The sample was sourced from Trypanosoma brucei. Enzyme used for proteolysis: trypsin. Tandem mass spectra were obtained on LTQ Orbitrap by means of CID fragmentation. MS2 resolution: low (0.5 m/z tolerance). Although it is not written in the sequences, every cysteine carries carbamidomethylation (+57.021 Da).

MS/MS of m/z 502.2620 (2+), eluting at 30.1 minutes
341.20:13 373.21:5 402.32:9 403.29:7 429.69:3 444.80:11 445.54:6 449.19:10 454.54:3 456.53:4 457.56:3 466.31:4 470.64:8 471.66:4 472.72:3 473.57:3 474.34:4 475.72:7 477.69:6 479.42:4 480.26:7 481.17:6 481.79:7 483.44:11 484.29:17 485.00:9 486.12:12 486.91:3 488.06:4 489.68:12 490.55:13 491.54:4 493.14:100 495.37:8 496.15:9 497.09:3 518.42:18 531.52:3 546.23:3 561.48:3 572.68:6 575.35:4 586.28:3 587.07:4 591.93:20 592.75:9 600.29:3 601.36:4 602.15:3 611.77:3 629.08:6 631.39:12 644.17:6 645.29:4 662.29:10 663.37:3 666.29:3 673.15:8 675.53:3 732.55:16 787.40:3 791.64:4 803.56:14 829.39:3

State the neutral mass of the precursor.
1002.509 Da, obtained as 2 × (m/z − 1.00728).

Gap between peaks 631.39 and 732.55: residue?
The peaks are 101.16 apart, matching threonine (T) with residue mass 101.05.

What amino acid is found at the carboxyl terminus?
R, arginine.

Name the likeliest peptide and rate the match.
  ISATLDNGGR - almost certain

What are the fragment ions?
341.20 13 ?
373.21 5 b4
402.32 9 y8^2
403.29 7 ?
429.69 3 ?
444.80 11 ?
445.54 6 ?
449.19 10 ?
454.54 3 ?
456.53 4 ?
457.56 3 ?
466.31 4 ?
470.64 8 ?
471.66 4 ?
472.72 3 ?
473.57 3 ?
474.34 4 ?
475.72 7 ?
477.69 6 ?
479.42 4 ?
480.26 7 ?
481.17 6 ?
481.79 7 ?
483.44 11 ?
484.29 17 ?
485.00 9 ?
486.12 12 ?
486.91 3 ?
488.06 4 ?
489.68 12 ?
490.55 13 ?
491.54 4 ?
493.14 100 precursor-18^2
495.37 8 ?
496.15 9 ?
497.09 3 ?
518.42 18 y5
531.52 3 ?
546.23 3 ?
561.48 3 ?
572.68 6 ?
575.35 4 ?
586.28 3 ?
587.07 4 ?
591.93 20 ?
592.75 9 ?
600.29 3 ?
601.36 4 b6
602.15 3 ?
611.77 3 ?
629.08 6 ?
631.39 12 y6
644.17 6 ?
645.29 4 ?
662.29 10 ?
663.37 3 ?
666.29 3 ?
673.15 8 ?
675.53 3 ?
732.55 16 y7
787.40 3 ?
791.64 4 ?
803.56 14 y8
829.39 3 b9

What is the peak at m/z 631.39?
That peak, m/z 631.39, is y6: the last 6 residues (LDNGGR), charge 1+.

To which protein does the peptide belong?
CCR4-NOT transcription complex subunit 11 (Tb08.26N11.430, Q581Y6), residues 204 to 213.